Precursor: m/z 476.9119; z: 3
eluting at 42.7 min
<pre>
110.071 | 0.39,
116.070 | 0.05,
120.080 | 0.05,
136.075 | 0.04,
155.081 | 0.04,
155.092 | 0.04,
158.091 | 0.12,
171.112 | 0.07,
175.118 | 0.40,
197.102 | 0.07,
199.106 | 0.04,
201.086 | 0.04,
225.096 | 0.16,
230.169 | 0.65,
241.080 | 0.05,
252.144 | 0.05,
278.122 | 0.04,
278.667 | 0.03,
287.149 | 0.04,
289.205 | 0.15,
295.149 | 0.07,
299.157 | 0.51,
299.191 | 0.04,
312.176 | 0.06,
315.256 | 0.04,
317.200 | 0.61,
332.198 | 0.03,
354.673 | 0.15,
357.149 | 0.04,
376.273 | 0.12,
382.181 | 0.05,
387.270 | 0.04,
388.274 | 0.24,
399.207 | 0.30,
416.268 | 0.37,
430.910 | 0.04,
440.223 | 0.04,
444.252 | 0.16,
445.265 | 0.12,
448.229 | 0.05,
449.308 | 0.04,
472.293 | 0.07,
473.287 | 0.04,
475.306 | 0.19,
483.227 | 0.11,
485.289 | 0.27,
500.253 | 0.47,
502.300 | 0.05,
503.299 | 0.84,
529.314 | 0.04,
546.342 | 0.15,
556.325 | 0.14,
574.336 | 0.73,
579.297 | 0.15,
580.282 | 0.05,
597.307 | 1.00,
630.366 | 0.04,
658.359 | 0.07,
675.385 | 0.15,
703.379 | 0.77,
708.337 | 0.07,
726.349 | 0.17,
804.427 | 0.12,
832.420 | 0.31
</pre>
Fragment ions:
| m/z | ion |
|---|---|
| 175.118 | y1 |
| 312.176 | y2 |
| 399.207 | y3 |
| 500.253 | y4 |
| 597.307 | y5 |
| 299.157 | y5(2+) |
| 726.349 | y6 |
| 317.200 | b1 |
| 416.268 | b2 |
| 503.299 | b3 |
| 574.336 | b4 |
| 703.379 | b5 |
| 832.420 | b6 |
| 158.091 | y1-17 |
| 295.149 | y2-17 |
| 382.181 | y3-17 |
| 483.227 | y4-17 |
| 579.297 | y5-18 |
| 580.282 | y5-17 |
| 708.337 | y6-18 |
| 354.673 | y6-18(2+) |
| 485.289 | b3-18 |
| 556.325 | b4-18 |
| 289.205 | a1 |
| 388.274 | a2 |
| 475.306 | a3 |
| 546.342 | a4 |
| 675.385 | a5 |
| 804.427 | a6 |
| 171.112 | PT-28 internal |
| 197.102 | SH-28 internal |
| 199.106 | PT internal |
| 201.086 | AE internal |
| 225.096 | SH internal |
| 110.071 | imm H |
| 230.169 | whole tag |
Rank 1: (tmt)-SVSAEEPTSHR
Conf.: high, 99%
Other candidates: none
Modified residues: a TMT 6/10/11-plex tag on the N-terminus | Calculated monoisotopic mass: 1427.7208 Da | Mass error: -4.8 ppm | Share of listed intensity explained: 87% | Bonds covered: 10 of 10 | Protein: Cytosolic iron-sulfur assembly component 3 (Ciao3, Q5BK18) | Residues: 302-312 | Species: Rattus norvegicus | Neutral mass: 1427.714 Da

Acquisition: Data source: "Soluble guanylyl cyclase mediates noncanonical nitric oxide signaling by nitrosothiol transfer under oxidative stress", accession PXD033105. Species in the dataset: Mus musculus and Rattus norvegicus. Digestion enzyme: trypsin. Run on Q Exactive HF.